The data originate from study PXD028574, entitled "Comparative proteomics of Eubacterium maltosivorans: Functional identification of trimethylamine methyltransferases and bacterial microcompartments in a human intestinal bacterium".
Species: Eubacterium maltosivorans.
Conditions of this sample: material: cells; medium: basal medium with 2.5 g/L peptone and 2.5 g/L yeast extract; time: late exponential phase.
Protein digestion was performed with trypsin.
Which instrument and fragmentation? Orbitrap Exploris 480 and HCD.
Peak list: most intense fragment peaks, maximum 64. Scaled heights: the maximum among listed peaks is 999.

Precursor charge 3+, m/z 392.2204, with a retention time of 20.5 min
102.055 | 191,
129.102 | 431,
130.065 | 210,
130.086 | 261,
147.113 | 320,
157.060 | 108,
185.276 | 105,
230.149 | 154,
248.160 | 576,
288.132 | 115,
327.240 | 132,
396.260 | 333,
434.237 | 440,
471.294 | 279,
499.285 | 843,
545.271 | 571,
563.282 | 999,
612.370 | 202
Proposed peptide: KVVDGIEWTK
How sure: secure
PTMs: none
Theoretical neutral mass: 1173.6394 Da
Precursor mass error: -0.0 ppm
Protein match: D-3-phosphoglycerate dehydrogenase (CPZ25_016590, A0A4P9CDB3)
Location: 101-110
Species: Eubacterium maltosivorans
Identified fragments: {"y4+": 563.282, "b5+": 499.285, "y2+": 248.160, "y4-H2O+": 545.271, "y3+": 434.237, "y1-H2O+": 129.102, "y1+": 147.113, "a5+": 471.294, "y1-NH3+": 130.086, "b6+": 612.370, "Imm-E": 102.055, "y2-H2O+": 230.149, "b3+": 327.240, "WT internal": 288.132}